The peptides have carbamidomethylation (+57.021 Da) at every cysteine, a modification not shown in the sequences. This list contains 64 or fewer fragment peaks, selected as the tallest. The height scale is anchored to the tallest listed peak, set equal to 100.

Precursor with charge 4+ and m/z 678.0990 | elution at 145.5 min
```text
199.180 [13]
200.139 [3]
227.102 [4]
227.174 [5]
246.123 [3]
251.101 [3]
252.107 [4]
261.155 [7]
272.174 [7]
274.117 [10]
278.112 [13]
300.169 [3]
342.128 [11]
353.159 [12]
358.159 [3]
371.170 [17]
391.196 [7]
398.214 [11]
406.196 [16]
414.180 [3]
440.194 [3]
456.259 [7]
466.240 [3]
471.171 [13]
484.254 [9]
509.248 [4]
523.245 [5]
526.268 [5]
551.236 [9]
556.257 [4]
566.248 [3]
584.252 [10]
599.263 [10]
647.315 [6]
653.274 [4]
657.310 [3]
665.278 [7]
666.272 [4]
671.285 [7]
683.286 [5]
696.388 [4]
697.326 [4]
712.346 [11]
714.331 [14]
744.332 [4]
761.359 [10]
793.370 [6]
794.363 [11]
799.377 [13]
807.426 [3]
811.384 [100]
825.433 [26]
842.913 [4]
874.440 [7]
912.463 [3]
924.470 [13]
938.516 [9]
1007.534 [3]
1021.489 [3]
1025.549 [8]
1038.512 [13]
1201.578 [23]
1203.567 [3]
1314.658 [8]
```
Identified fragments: {"y2 +NK": 261.16, "y3 +H": 398.21, "y4 +Q": 526.27, "y5 +M": 657.31, "y6 +G": 714.33, "y7 +P": 811.38, "y7 2+": 406.20, "y8 +L": 924.47, "y9 +N": 1038.51, "y10 +Y": 1201.58, "y11 +I": 1314.66, "y14 2+ +PSW": 842.91, "b2 +LL": 227.17, "b6": 696.39, "b7 +E": 825.43, "b8 +L": 938.52, "b9 +S": 1025.55, "y4-NH3": 509.25, "y7-NH3": 794.36, "y9-NH3": 1021.49, "b7-H2O": 807.43, "b9-H2O": 1007.53, "a2": 199.18, "int PE": 227.10, "int SW-CO": 246.12, "int HN": 252.11, "int WI-CO": 272.17, "int SW": 274.12, "int YN": 278.11, "int WI": 300.17, "int PED": 342.13, "int PSW-H2O": 353.16, "int DEL": 358.16, "int PSW": 371.17, "int IYN": 391.20, "int PGMQ": 414.18, "int PEDE": 471.17, "int PSWI": 484.25, "int PGMQH": 551.24, "int PEDEL": 584.25, "int PSWIY": 647.32, "int PGMQHN": 665.28, "int PEDELS": 671.29, "int PSWIYN": 761.36}
Candidate sequences: {"LLKPEDELSPSWIYNLPGMQHNK": "99%"}
Theoretical neutral mass: 2708.3632 Da | Precursor mass error: +1.4 ppm | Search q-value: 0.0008 | Termini: one end was not made by the enzyme

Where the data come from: Digested with trypsin. Data acquired on Q Exactive Plus.